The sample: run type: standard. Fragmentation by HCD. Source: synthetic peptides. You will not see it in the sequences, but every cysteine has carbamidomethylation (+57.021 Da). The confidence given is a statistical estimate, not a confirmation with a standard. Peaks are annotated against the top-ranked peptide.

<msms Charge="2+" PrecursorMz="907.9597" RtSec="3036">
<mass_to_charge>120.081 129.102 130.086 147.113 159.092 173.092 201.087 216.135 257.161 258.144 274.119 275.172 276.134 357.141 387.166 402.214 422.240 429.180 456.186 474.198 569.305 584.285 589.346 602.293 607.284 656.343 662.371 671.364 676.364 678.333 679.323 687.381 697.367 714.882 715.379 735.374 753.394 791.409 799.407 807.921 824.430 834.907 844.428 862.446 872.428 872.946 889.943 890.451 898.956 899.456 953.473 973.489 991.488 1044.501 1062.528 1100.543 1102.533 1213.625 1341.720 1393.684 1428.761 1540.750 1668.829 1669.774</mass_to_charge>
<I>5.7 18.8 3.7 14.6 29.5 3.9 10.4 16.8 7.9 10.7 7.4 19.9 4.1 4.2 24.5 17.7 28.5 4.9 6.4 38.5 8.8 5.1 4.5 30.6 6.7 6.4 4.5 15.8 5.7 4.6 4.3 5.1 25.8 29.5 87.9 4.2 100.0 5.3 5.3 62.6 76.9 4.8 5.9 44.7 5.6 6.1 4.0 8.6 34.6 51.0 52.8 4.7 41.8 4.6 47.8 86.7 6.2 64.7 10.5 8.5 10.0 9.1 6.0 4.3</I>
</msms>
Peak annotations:
y6	753.394
b6	715.379
y9	1100.543
y7	824.430
y10	1213.625
y13^2+	807.921
y8	953.473
p-H2O^2+ isotope	899.456
b9	1062.528
b7	862.446
b8	991.488
b4	474.198
p-H2O^2+	898.956
b5	602.293
Imm-W	159.092
y12^2+	714.882
y3	422.240
b6-H2O	697.367
b3	387.166
y2	275.172
y1-H2O	129.102
WSK internal	402.214
SK internal	216.135
y11^2+	671.364
y1	147.113
y2-NH3	258.144
y11	1341.720
b2	201.087
y12	1428.761
b13	1540.750
y4	569.305
b12	1393.684
y2-H2O	257.161
WS internal	274.119
PSFFQ internal	607.284
b4-H2O	456.186
y5	656.343
b7-H2O	844.428
Imm-F	120.081
y13-NH3^2+	799.407
b5-H2O	584.285
a6	687.381
b14^2+	834.907
FQ internal	276.134
a2	173.092
y1-NH3	130.086
Plausible peptides:
1. AEWSKLFEAPSFFQK, 99%
Modified residues: none
Elemental formula: C88H123N19O23
Intensity explained: 93%
Bonds covered: 13 of 14